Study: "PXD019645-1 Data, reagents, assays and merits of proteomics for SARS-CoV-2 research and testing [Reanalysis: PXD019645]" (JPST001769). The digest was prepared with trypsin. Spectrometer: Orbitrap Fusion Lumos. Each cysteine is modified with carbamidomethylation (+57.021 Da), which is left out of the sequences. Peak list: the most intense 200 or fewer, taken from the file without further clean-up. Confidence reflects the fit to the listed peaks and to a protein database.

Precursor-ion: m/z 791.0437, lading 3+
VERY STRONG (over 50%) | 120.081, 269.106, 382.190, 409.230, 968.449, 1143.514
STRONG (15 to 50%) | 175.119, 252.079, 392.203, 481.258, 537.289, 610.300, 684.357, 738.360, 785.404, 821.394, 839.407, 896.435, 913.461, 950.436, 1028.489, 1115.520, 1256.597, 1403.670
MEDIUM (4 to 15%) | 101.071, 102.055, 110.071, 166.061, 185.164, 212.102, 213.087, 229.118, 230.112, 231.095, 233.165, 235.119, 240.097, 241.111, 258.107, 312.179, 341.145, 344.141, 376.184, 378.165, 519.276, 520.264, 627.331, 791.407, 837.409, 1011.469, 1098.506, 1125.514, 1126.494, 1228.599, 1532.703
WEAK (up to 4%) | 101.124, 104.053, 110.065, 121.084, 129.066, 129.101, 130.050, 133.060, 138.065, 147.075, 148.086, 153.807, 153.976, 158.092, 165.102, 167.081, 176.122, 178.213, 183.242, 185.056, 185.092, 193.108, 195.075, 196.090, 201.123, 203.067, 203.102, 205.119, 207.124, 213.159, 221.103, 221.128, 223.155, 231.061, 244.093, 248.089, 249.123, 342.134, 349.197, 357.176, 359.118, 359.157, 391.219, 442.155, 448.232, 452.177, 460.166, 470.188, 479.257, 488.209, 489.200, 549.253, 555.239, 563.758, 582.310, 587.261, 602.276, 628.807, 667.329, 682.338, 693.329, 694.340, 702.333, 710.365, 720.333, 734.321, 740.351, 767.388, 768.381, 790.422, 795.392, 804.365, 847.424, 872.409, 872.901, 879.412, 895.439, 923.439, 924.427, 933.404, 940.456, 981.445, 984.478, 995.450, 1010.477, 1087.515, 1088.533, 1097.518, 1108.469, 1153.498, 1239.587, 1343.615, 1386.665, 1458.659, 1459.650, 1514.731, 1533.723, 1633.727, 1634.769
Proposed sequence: MHIVEQTEFIDDQTFQPHR (very strong, 99%)
PTMs: none | Formula: C104H155N29O33S | Monoisotopic mass: 2370.1063 Da | Intensity explained: 86% | Cleavages seen: 17 of 18 | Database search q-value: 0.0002 | Order not shown by the fragments: M1-H2
What each peak is:
| m/z | ion |
|---|---|
| 101.071 | Q immonium |
| 102.055 | E immonium |
| 104.053 | M immonium |
| 110.071 | H immonium |
| 120.081 | F immonium |
| 121.084 | F immonium isotope |
| 158.092 | y1-NH3 |
| 175.119 | y1 |
| 176.122 | y1 isotope |
| 185.164 | internal IV-CO |
| 201.123 | internal VE-CO |
| 203.067 | internal DD-CO |
| 203.102 | internal TE-CO |
| 205.119 | y3++ |
| 207.124 | internal PH-CO |
| 212.102 | internal QT-H2O |
| 213.087 | internal TE-H2O |
| 213.159 | internal IV |
| 221.128 | internal TF-CO |
| 229.118 | internal VE |
| 230.112 | internal QT |
| 231.061 | internal DD |
| 231.095 | internal TE |
| 235.119 | internal PH |
| 240.097 | internal EQ-H2O |
| 241.111 | a2 |
| 244.093 | internal DQ |
| 249.123 | internal TF |
| 258.107 | internal EQ |
| 269.106 | b2 |
| 312.179 | y2 |
| 341.145 | internal EQT-H2O |
| 357.176 | internal VEQ |
| 359.118 | internal DDQ |
| 359.157 | internal EQT |
| 376.184 | internal FID |
| 378.165 | internal TEF |
| 382.190 | b3 |
| 391.219 | y3-H2O |
| 392.203 | y3-NH3 |
| 409.230 | y3 |
| 448.232 | y7-H2O++ |
| 460.166 | internal DDQT |
| 479.257 | internal HIVE |
| 481.258 | b4 |
| 519.276 | y4-H2O |
| 520.264 | y4-NH3 |
| 537.289 | y4 |
| 549.253 | b9-H2O++ |
| 582.310 | a5 |
| 610.300 | b5 |
| 628.807 | y10++ |
| 667.329 | y5-NH3 |
| 684.357 | y5 |
| 693.329 | y11-H2O++ |
| 702.333 | y11++ |
| 710.365 | a6 |
| 738.360 | b6 |
| 767.388 | y6-H2O |
| 768.381 | y6-NH3 |
| 785.404 | y6 |
| 821.394 | b7-H2O |
| 839.407 | b7 |
| 872.409 | y14-H2O++ |
| 896.435 | y7-NH3 |
| 913.461 | y7 |
| 940.456 | a8 |
| 950.436 | b8-H2O |
| 968.449 | b8 |
| 1010.477 | y8-H2O |
| 1011.469 | y8-NH3 |
| 1028.489 | y8 |
| 1087.515 | a9 |
| 1115.520 | b9 |
| 1125.514 | y9-H2O |
| 1126.494 | y9-NH3 |
| 1143.514 | y9 |
| 1228.599 | b10 |
| 1256.597 | y10 |
| 1403.670 | y11 |
| 1458.659 | b12 |
| 1459.650 | b12 isotope |
| 1532.703 | y12 |